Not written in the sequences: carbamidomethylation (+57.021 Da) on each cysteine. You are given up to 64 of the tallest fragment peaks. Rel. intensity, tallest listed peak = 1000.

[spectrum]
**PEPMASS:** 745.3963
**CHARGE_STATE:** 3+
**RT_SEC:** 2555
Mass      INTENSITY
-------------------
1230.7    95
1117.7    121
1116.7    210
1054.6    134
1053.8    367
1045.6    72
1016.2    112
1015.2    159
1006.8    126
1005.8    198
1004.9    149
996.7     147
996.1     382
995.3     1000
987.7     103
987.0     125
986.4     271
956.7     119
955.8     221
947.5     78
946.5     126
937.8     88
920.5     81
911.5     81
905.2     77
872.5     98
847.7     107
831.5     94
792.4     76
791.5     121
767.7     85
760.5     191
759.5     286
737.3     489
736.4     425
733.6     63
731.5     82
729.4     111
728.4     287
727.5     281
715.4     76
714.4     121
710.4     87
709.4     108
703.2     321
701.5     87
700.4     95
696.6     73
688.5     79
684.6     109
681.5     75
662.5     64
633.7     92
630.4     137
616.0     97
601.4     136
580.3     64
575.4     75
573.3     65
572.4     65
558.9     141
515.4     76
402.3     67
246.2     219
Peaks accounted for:
- y2 +AR, 246.2
- y5 +VDD, 575.4
- y8 +AGK, 831.5
- y9 +D, 946.5
- y10 +V, 1045.6
- y13^2 +LQL, 700.4
- y15^2 +FF, 847.7
- y16^2 +D, 905.2
- y17^2 +T, 955.8
- y18^2 +V, 1004.9
- y19^2 +P, 1053.8
- b6, 688.5
- b17^2, 937.8
- b18^2 +D, 995.3
- y9 iso1, 947.5
Interpretation: KPVTDFFLQLVDAGKVDDAR
Reliability: very strong, 99%
Modifications: none | Elemental formula: C101H160N26O31 | Theoretical neutral mass: 2233.1743 Da | Precursor mass error: -3.2 ppm | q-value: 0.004 | Organism: Homo sapiens | Neutral mass: 2233.167 Da | Peptide ends: one end was not made by the enzyme | Residues the ladder does not order: L8-L10, A13-K15, V16-D17, A19-R20

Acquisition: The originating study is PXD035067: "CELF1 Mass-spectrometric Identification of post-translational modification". The material is from Homo sapiens. Recorded for this sample: strain: MCF-10A; material: cells, GFP-CELF1 immunoprecipitate gel band; genotype: overexpression of GFP-tagged wild-type CELF1; extract: trypsin digest. Protease: trypsin. Acquired on Orbitrap Fusion Lumos with CID. Fragment masses are of low resolution, good to about 0.5 m/z.